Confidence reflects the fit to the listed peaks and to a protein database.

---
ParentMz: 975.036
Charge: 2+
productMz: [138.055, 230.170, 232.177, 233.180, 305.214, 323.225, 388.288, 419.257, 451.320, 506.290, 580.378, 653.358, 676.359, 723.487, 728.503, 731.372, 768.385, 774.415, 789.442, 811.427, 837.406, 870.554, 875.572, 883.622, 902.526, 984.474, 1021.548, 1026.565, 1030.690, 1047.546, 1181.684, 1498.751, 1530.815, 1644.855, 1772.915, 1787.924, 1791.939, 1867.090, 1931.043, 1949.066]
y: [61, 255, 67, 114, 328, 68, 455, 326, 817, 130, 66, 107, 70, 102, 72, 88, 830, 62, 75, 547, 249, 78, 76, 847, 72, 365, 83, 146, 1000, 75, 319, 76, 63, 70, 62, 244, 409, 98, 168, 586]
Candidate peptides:
1. [+304.2071]-NQEIISSVC[+57.0215]YK[+304.2071] (prob. 0.99)
PTMs: a TMTpro tag on the N-terminus, carbamidomethylation on C9 and a TMTpro tag on K11 | Calculated monoisotopic mass: 1948.0585 Da | Matched intensity: 26% | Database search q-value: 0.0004 | Protein: Nebulette isoform X1 (NEBL, A0A9F2NVJ8) | Location: 683-693 | Organism: Python bivittatus | Neutral mass: 1948.057 Da | Stretches of unproven order: Q2-E3, S6-V8, C9-Y10
Ion assignments:
cleaved tag: 305.214
b1: 419.257
y1: 451.320
b3: 676.359
y3: 774.415
b4: 789.442
b5: 902.526
y6: 1047.546
b10: 1498.751
y10: 1530.815
precursor: 1949.066

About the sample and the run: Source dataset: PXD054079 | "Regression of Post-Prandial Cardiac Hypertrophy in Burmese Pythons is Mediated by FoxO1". Organism of origin: Python bivittatus. Recorded for this sample: material: heart ventricle tissue; mixed: pooled feeding timepoints (TMT multiplex). Cleaved with trypsin. Instrument = Q Exactive HF-X. Fragment m/z values are singly charged equivalents where a charge could be assigned, and as recorded otherwise.